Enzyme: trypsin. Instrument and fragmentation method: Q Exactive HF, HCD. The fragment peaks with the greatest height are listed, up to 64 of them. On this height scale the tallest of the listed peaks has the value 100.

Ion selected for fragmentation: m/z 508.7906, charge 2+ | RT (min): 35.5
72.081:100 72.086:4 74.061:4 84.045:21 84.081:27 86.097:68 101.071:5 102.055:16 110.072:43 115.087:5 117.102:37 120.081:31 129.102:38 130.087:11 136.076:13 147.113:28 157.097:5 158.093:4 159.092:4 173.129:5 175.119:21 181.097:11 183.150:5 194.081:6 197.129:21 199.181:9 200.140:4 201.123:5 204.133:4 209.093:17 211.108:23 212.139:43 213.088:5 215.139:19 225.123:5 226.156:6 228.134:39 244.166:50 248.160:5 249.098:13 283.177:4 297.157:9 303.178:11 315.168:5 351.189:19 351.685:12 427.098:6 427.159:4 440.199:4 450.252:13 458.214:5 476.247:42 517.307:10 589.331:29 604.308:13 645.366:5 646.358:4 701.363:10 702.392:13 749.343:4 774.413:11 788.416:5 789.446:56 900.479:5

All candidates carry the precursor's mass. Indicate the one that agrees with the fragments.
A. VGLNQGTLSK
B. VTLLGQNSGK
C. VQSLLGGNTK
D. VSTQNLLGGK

Option C, VQSLLGGNTK. b and y ions matched in the spectrum: 2 for A, 3 for B, 7 for C and 3 for D.

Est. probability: 99%
Marked peaks: {"72.081": "immonium V", "74.061": "immonium T", "84.045": "immonium Q-NH3", "84.081": "immonium K-NH3", "86.097": "immonium L/I", "101.071": "immonium Q", "129.102": "y1-H2O", "130.087": "y1-NH3", "147.113": "y1", "173.129": "int SL-CO", "200.140": "a2", "201.123": "int SL", "211.108": "b2-NH3", "228.134": "b2", "248.160": "y2", "297.157": "b3-H2O", "315.168": "b3", "450.252": "y9-H2O²⁺", "476.247": "y5", "589.331": "y6", "789.446": "y8", "900.479": "y9-NH3"}